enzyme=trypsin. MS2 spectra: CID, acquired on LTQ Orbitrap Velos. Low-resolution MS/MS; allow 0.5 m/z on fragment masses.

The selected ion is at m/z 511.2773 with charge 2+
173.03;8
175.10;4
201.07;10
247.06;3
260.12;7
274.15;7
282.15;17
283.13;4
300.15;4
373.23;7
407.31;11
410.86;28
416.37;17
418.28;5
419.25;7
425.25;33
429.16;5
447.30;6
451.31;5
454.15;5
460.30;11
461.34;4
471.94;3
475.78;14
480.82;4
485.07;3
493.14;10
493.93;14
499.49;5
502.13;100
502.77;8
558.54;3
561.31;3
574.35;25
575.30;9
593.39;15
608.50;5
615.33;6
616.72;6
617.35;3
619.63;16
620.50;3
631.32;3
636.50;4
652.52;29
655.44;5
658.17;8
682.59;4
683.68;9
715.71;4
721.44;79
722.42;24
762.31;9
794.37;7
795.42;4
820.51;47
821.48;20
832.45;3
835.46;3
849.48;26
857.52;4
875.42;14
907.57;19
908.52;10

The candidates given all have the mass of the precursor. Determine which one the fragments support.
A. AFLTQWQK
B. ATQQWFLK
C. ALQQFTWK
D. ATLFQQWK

B
Counting the matched b and y ions gives 4 for A, 12 for B, 3 for C and 7 for D.

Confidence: 0.99
Fragment assignments:
m/z 502.13: parent-H2O++
m/z 721.44: y5+
m/z 425.25: y6++
m/z 849.48: y6+
m/z 722.42: y5+ isotope
m/z 593.39: y4+
m/z 875.42: b7+
m/z 475.78: y7++
m/z 407.31: y3+
m/z 762.31: b6+
m/z 173.03: b2+
m/z 260.12: y2+
m/z 615.33: b5+
m/z 429.16: b4+
m/z 857.52: b7-H2O+
m/z 832.45: y6-NH3+